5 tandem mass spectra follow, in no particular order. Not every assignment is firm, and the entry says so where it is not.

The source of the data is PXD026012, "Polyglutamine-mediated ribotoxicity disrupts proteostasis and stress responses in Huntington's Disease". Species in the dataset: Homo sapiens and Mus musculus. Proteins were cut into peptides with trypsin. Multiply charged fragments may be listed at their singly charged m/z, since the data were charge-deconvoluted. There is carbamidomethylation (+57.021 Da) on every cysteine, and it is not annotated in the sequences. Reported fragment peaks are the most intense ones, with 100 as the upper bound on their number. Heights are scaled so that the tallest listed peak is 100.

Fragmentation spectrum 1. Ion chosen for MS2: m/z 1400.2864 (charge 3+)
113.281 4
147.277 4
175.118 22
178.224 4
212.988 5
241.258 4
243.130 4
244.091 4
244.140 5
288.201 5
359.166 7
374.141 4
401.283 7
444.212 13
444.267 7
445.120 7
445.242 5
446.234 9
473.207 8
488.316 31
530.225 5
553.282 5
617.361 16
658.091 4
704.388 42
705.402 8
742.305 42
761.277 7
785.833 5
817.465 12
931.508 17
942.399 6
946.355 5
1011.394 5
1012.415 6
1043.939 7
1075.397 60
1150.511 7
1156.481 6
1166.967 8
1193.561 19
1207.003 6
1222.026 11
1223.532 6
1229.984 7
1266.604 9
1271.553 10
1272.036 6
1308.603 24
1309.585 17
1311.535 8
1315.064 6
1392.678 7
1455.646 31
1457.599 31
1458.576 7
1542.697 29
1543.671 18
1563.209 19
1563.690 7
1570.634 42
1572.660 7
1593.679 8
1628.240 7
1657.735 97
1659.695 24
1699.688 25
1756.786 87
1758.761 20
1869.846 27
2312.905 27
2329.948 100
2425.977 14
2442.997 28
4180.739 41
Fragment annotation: 175.118 = y1 +R | 288.201 = y2 +L | 401.283 = y3 +L | 488.316 = y4 +S | 617.361 = y5 +E | 704.388 = y6 +S | 817.465 = y7 +L | 931.508 = y8 +N | 1193.561 = y10 +DM[Oxidation] | 1308.603 = y11 +D | 1455.646 = y12 +F | 1542.697 = y13 +S | 1657.735 = y14 +D | 1756.786 = y15 +V | 1869.846 = y16 +I | 1315.064 = y22²⁺ | 244.140 = b2 +SR | 359.166 = b3 +D | 473.207 = b4 +N | 530.225 = b5 +G | 742.305 = b7 +PD | 946.355 = b9 +GM[Oxidation] | 1075.397 = b10 +E | 1457.599 = b14 | 785.833 = b15²⁺ +I | 1699.688 = b16 +E | 1043.939 = b19²⁺ +SNW | 2329.948 = b21 +NE | 2442.997 = b22 +I | 1222.026 = b22²⁺ | 1271.553 = b23²⁺ +V | 942.399 = b18-NH3²⁺ | 2312.905 = b21-NH3 | 1156.481 = b21-H2O²⁺ | 2425.977 = b22-NH3 | 243.130 = IE internal | 244.091 = NE internal
Candidate: SRDNGPDGM[Oxidation]EPEGVIESNWNEIVDSFDDM[Oxidation]NLSESLLR, probability 99%
Molecular formula: C174H268N48O69S2
Bonds covered: 26 of 36

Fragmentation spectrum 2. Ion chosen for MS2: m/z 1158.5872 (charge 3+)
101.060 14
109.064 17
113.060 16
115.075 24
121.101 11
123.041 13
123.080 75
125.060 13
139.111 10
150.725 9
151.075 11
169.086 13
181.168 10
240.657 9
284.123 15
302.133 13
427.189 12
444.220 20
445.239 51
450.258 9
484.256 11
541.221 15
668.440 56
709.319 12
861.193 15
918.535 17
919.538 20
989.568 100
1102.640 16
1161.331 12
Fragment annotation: nothing assigned
Candidate: unknown

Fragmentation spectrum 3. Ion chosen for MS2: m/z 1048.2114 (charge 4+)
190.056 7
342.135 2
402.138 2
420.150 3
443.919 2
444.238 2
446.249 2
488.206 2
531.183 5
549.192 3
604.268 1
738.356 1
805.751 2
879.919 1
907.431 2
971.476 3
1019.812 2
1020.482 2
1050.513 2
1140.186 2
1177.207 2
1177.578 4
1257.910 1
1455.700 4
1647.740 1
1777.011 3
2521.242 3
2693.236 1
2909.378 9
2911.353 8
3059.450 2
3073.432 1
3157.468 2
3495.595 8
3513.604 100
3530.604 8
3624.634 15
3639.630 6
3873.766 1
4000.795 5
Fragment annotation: 1455.700 = y25²⁺ | 1019.812 = y26³⁺ +F | 3513.604 = y30 | 4000.795 = y34 | 190.056 = b1 +[Acetyl]-M[Oxidation] | 420.150 = b3 +ET | 549.192 = b4 +E | 3495.595 = y30-H2O | 3624.634 = y31-NH3 | 402.138 = b3-H2O | 531.183 = b4-H2O | 488.206 = ETEQ internal | 604.268 = PEETF internal
Candidate: [Acetyl]-M[Oxidation]ETEQPEETFPNTETNGEFGKRPAEDMEEEQAFKR, probability 60%; alternatively other, probability 40%

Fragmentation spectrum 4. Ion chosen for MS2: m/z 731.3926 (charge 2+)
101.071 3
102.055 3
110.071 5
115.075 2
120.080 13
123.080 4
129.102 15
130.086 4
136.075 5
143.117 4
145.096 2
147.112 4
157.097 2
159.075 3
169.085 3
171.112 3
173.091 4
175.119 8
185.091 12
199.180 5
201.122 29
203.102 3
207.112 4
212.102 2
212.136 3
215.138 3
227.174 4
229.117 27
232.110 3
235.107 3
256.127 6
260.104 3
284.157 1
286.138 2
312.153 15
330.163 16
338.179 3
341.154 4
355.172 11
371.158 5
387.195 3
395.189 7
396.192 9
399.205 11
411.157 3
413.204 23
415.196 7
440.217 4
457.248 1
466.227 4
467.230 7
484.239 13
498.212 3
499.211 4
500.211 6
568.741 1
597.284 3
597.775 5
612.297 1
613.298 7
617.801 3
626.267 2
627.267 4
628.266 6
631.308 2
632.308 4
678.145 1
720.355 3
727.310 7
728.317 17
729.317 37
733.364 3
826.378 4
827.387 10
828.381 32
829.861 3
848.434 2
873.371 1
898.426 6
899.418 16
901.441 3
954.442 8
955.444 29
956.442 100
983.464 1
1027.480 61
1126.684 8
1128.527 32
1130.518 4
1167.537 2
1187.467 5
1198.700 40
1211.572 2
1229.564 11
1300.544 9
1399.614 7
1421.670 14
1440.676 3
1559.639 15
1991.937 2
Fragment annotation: nothing assigned
Candidate: unidentified

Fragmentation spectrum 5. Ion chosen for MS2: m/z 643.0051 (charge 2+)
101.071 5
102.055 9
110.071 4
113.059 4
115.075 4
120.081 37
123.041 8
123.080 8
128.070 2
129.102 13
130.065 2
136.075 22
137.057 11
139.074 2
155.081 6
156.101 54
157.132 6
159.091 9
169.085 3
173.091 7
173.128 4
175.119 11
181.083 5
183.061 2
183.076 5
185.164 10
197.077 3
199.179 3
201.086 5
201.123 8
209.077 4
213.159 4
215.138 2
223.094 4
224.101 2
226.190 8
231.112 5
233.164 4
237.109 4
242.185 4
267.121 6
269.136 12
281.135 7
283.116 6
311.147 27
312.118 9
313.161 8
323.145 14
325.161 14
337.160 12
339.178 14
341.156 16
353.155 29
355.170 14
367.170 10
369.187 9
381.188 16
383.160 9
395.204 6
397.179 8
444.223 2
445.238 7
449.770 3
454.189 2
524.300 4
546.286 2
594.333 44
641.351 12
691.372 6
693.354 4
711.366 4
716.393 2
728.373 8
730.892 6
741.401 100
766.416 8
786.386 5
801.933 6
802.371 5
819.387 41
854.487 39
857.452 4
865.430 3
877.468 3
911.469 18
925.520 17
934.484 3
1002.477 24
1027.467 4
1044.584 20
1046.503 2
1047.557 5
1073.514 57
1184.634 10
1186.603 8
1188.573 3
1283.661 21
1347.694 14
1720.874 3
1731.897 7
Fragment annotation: nothing assigned
Candidate: not identified